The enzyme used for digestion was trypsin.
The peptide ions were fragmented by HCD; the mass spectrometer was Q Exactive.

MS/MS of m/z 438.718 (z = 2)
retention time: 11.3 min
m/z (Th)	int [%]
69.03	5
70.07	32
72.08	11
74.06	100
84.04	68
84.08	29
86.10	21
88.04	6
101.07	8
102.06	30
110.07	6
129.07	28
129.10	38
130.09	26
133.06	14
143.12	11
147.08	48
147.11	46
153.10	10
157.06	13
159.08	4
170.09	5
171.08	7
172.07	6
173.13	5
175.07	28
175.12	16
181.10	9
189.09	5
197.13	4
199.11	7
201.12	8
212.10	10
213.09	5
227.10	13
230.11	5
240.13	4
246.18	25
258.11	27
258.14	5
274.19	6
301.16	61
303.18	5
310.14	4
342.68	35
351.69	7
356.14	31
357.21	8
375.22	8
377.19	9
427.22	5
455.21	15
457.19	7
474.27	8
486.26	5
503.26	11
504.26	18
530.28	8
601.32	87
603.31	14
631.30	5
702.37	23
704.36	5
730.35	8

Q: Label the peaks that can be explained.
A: 74.06: Imm-T, 601.32: y5, 84.04: Imm-E-H2O, 301.16: y5++, 147.08: a2, 147.11: y1, 129.10: y1-H2O, 342.68: y6-H2O++, 70.07: Imm-P, 356.14: int. PEE, 102.06: Imm-E, 84.08: Imm-K-NH3, 175.07: b2, 258.11: b3-H2O, 130.09: y1-NH3, 246.18: y2, 702.37: y6, 504.26: y4, 455.21: int. PEEV, 227.10: int. PE, 157.06: b2-H2O, 72.08: Imm-V, 181.10: int. TP-H2O, 375.22: y3, 357.21: y3-H2O, 351.69: y6++, 199.11: int. TP, 171.08: int. ST-H2O, 457.19: int. TPEE, 486.26: y4-H2O, 189.09: int. ST

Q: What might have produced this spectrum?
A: SSTPEEVK 99%

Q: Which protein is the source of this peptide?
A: Cofilin-1 (Cfl1, P18760), residues 23 to 30.